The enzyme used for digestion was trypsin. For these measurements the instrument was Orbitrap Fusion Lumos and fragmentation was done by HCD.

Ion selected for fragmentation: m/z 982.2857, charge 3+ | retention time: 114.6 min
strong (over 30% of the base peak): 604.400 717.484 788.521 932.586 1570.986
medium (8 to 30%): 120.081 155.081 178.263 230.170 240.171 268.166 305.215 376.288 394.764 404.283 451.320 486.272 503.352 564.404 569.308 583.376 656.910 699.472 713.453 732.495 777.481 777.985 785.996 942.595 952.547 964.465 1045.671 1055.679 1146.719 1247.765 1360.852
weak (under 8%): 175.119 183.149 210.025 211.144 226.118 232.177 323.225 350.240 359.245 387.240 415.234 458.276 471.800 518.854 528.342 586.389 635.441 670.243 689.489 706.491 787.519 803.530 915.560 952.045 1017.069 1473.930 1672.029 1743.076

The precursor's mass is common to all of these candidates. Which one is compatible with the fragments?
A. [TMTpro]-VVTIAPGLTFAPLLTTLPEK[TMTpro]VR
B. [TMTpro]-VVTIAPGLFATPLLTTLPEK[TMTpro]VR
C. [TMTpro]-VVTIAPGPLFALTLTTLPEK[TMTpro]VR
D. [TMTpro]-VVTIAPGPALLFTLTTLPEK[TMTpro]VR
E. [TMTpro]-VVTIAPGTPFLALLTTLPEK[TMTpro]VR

The answer is B, [TMTpro]-VVTIAPGLFATPLLTTLPEK[TMTpro]VR.

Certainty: 90%
Peak labels: 120.08 -> imm(F), 155.08 -> internal PG, 175.12 -> y1, 183.15 -> internal PL-CO, 211.14 -> internal PL, 226.12 -> internal APG, 268.17 -> internal PGL, 305.22 -> whole tag, 376.29 -> a1, 404.28 -> b1, 415.23 -> internal PGLF, 486.27 -> internal PGLFA, 503.35 -> b2, 586.39 -> b3-H2O, 604.40 -> b3, 689.49 -> a4, 699.47 -> b4-H2O, 706.49 -> y3, 717.48 -> b4, 777.48 -> y11-NH3++, 777.99 -> y11-NH3++ iso1, 786.00 -> y11++, 788.52 -> b5, 915.56 -> y5-NH3, 932.59 -> y5, 942.60 -> b7, 1045.67 -> y6, 1055.68 -> b8, 1146.72 -> y7, 1247.77 -> y8, 1360.85 -> y9, 1473.93 -> y10, 1570.99 -> y11, 1672.03 -> y12, 1743.08 -> y13